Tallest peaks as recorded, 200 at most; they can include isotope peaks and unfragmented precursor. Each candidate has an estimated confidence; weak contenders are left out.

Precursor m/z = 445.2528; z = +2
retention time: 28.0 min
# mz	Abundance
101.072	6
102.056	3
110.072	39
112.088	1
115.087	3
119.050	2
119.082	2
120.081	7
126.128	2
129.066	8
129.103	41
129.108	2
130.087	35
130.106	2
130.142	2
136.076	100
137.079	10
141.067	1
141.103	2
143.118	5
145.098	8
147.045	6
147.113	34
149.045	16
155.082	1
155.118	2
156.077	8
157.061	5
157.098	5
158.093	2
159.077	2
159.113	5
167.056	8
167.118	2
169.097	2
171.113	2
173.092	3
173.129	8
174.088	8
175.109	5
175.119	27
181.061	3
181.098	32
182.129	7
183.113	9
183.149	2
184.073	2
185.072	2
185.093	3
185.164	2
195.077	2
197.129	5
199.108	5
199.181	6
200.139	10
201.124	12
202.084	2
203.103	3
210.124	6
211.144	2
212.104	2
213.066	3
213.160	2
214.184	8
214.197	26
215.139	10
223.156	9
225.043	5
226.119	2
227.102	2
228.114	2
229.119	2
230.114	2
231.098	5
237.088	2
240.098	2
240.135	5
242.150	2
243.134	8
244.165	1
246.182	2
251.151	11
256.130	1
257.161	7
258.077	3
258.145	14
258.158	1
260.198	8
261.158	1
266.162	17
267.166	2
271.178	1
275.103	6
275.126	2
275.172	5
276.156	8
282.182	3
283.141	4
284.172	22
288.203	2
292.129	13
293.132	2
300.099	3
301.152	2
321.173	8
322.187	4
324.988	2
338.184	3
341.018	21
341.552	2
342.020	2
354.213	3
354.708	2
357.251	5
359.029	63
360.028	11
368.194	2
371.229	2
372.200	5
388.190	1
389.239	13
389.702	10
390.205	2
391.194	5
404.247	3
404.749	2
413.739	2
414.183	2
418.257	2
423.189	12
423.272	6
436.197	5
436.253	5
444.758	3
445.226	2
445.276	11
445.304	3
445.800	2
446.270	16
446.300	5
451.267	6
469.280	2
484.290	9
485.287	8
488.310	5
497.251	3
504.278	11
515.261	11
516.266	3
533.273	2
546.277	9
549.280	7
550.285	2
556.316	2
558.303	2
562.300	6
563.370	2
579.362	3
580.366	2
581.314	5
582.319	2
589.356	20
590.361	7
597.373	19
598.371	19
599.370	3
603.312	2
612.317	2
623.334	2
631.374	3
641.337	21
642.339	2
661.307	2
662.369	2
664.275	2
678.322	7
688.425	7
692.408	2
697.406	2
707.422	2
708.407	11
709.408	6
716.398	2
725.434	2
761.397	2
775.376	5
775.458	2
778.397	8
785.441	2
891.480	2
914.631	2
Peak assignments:
- 147.113: y1 +K
- 276.156: y2 +E
- 389.239: y3 +L
- 488.310: y4 +V
- 589.356: y5 +T
- 688.425: y6 +V
- 775.458: y7 +S
- 202.084: b2 +NS
- 301.152: b3 +V
- 129.103: y1-18
- 130.087: y1-17
- 258.145: y2-18
- 371.229: y3-18
- 184.073: b2-18
- 283.141: b3-18
- 174.088: a2
- 436.253: p-18(2+)
- 102.056: imm E
- 130.106: y1-18 iso1
- 590.361: y5 iso1
ID: NSVTVLEK
Chance of being right: 0.90
Alternatives: nothing close
Modified residues: none
Theoretical neutral mass: 888.4916 Da
Error: -0.7 ppm
Matched intensity: 17%
Cleavages seen: 7 of 7
Protein: HAUS augmin-like complex subunit 6 (HAUS6, Q7Z4H7)
Location: 474-481
Taxon: Homo sapiens
Neutral mass: 888.491 Da
Order taken from the database: none
Likely also present: TTEILHHLSER (3+), giving y1 175.119, b2 203.103, y3 391.194, y4 504.278, y5 641.337, y6 778.397, y7 891.480

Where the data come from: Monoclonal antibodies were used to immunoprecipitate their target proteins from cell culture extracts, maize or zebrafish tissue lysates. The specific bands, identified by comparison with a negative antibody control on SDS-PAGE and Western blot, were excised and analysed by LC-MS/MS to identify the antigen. Sample conditions: material: SDS-PAGE gel band of immunoprecipitate; treatment: immunoprecipitation with monoclonal antibody; extract: antibody pull-down, in-gel digest. The protease here was trypsin. These are HCD spectra.